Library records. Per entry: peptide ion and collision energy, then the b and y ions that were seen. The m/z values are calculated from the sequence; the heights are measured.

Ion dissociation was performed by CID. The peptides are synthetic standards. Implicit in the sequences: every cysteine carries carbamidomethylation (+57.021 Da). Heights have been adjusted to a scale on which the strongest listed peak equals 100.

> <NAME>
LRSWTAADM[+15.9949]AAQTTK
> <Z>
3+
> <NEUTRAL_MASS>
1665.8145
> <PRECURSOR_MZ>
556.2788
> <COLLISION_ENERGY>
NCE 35
"m/z","相対強度","帰属"
"248.160","11","y2"
"270.192","4","b2"
"272.156","2","b4(2+)"
"274.656","4","y5(2+)"
"310.174","4","y6(2+)"
"322.679","2","b5(2+)"
"349.208","49","y3"
"357.224","5","b3"
"358.198","12","b6(2+)"
"383.692","34","y7(2+)"
"393.716","23","b7(2+)"
"441.205","60","y8(2+)"
"451.230","31","b8(2+)"
"476.724","41","y9(2+)"
"477.267","75","y4"
"512.242","33","y10(2+)"
"524.748","100","b9(2+)"
"543.304","23","b4"
"548.304","73","y5"
"560.266","3","b10(2+)"
"595.785","41","b11(2+)"
"619.341","81","y6"
"644.352","14","b5"
"655.806","9","y12(2+)"
"659.814","62","b12(2+)"
"699.322","7","y13(2+)"
"710.338","31","b13(2+)"
"715.389","47","b6"
"760.862","33","b14(2+)"
"766.376","23","y7"
"777.372","12","y14(2+)"
"786.426","39","b7"
"881.403","30","y8"
"901.453","16","b8"
"952.440","10","y9"
"1048.488","2","b9"
//

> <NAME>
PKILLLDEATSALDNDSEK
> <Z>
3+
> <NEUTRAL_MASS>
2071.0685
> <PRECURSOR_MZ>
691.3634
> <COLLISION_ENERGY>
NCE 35
"m/z","相対強度","帰属"
"226.155","3","b2"
"339.239","4","b3"
"339.749","1","b6(2+)"
"363.187","6","y3"
"397.263","4","b7(2+)"
"410.688","10","y7(2+)"
"446.206","2","y8(2+)"
"452.323","7","b4"
"461.784","3","b8(2+)"
"478.214","6","y4"
"489.722","6","y9(2+)"
"497.303","6","b9(2+)"
"540.246","9","y10(2+)"
"547.826","9","b10(2+)"
"565.407","16","b5"
"575.765","5","y11(2+)"
"591.342","10","b11(2+)"
"592.257","19","y5"
"626.861","29","b12(2+)"
"640.286","5","y12(2+)"
"678.491","23","b6"
"683.403","10","b13(2+)"
"707.284","83","y6"
"740.917","25","b14(2+)"
"754.342","6","y14(2+)"
"793.518","8","b7"
"797.938","5","b15(2+)"
"810.884","4","y15(2+)"
"820.368","100","y7"
"855.451","13","b16(2+)"
"867.426","2","y16(2+)"
"891.405","42","y8"
"898.967","4","b17(2+)"
"922.561","6","b8"
"923.968","5","y17(2+)"
"963.489","14","b18(2+)"
"978.437","35","y9"
"988.015","2","y18(2+)"
"993.598","12","b9"
"1079.485","16","y10"
"1094.646","9","b10"
"1150.522","3","y11"
"1181.678","3","b11"
"1252.715","8","b12"
//

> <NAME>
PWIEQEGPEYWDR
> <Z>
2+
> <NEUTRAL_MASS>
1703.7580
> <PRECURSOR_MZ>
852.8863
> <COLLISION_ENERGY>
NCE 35
"m/z","相対強度","帰属"
"284.139","28","b2"
"290.146","4","y2"
"397.223","14","b3"
"476.225","13","y3"
"526.266","17","b4"
"639.289","22","y4"
"654.325","15","b5"
"711.320","3","y11(2+)"
"768.331","4","y5"
"783.367","30","b6"
"804.360","12","y12(2+)"
"840.389","7","b7"
"865.384","31","y6"
"922.405","100","y7"
"937.441","1","b8"
"1051.448","43","y8"
"1066.484","9","b9"
"1179.506","40","y9"
"1229.547","9","b10"
"1308.549","45","y10"
"1415.627","5","b11"
"1421.633","46","y11"
"1530.654","12","b12"
"1607.713","1","y12"
//

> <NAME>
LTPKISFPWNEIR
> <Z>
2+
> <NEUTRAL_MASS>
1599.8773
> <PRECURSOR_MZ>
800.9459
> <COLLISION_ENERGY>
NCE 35
"m/z","相対強度","帰属"
"288.203","3","y2"
"535.805","4","b9(2+)"
"553.371","5","b5"
"640.403","3","b6"
"645.354","2","y10(2+)"
"693.880","100","y11(2+)"
"717.368","1","y5"
"744.404","4","y12(2+)"
"787.471","3","b7"
"814.421","19","y6"
"961.489","8","y7"
"1048.521","24","y8"
"1161.605","13","y9"
"1289.700","2","y10"
"1313.689","1","b11"
"1386.753","1","y11"
"1426.773","1","b12"
//

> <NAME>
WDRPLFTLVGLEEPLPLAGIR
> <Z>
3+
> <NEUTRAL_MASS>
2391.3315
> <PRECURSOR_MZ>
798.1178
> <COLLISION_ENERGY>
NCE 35
"m/z","相対強度","帰属"
"313.703","2","y6(2+)"
"345.224","3","y3"
"416.262","3","y4"
"418.771","6","y8(2+)"
"483.293","2","y9(2+)"
"515.279","2","b8(2+)"
"529.346","2","y5"
"547.814","2","y10(2+)"
"564.814","5","b9(2+)"
"593.324","4","b10(2+)"
"604.356","2","y11(2+)"
"626.398","20","y6"
"632.867","3","y12(2+)"
"649.866","8","b11(2+)"
"714.388","28","b12(2+)"
"739.482","2","y7"
"778.909","100","b13(2+)"
"815.420","1","b6"
"827.435","3","b14(2+)"
"836.535","75","y8"
"883.977","18","b15(2+)"
"965.578","22","y9"
"989.046","4","b17(2+)"
"1024.564","6","b18(2+)"
"1029.552","3","b8"
"1094.620","13","y10"
"1109.617","9","b20(2+)"
"1128.620","6","b9"
"1185.641","2","b10"
"1264.726","4","y12"
"1298.726","3","b11"
"1427.768","2","b12"
"1556.811","3","b13"
//